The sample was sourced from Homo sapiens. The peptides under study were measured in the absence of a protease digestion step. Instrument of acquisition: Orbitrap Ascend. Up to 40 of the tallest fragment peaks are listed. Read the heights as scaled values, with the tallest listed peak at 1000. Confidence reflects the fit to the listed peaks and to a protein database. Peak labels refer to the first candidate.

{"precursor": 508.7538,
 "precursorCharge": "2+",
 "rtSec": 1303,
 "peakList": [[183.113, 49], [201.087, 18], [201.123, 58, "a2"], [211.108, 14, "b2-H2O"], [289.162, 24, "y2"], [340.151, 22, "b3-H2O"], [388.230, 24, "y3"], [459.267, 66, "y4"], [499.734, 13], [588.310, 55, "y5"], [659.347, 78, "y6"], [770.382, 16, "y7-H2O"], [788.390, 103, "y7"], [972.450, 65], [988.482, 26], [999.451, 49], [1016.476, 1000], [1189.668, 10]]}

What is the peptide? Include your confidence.
EVEAEAVNR
ID confidence: 0.99

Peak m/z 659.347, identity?
m/z 659.347 is labelled y6, which refers to the last 6 residues (AEAVNR), charge 1+.

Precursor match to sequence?
Calculated m/z 508.7540 implies an error of -0.4 ppm.

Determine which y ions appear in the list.
y2, y3, y4, y5, y6 and y7.